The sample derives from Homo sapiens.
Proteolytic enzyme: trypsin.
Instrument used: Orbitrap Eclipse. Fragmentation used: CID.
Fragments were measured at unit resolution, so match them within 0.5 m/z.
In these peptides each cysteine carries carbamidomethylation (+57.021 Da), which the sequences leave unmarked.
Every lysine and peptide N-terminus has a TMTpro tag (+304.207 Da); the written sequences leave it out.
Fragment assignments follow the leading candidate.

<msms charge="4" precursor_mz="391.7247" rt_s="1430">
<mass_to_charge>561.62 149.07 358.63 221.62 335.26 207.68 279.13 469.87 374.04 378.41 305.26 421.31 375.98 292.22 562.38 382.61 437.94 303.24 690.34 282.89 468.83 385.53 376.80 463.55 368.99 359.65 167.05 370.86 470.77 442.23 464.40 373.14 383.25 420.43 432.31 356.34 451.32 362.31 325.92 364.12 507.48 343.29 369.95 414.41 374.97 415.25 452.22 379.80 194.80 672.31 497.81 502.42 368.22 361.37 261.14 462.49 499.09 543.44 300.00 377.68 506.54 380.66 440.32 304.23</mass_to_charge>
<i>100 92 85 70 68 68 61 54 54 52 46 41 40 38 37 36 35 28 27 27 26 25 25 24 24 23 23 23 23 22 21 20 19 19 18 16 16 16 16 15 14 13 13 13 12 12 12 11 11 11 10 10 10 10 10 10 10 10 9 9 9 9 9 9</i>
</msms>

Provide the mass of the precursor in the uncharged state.
1562.870 Da [(m/z − 1.00728) × 4].

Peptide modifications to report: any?
No, nothing to report.

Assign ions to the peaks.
{"221.62": "b_1++", "303.24": "y_2", "378.41": "b_4+++", "414.41": "a_1 or y_3-H2O", "432.31": "y_3", "437.94": "b_2++", "442.23": "b_1", "502.42": "b_3++", "690.34": "y_5"}

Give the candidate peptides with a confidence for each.
HKEEEQR
Confidence: 90%

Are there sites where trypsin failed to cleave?
1 missed, following K2.

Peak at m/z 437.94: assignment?
The peak at m/z 437.94 is assigned to b_2++, which represents the first 2 residues (HK), charge 2+.

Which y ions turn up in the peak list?
y2, y3 and y5.

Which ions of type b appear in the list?
b1, b2, b3 and b4.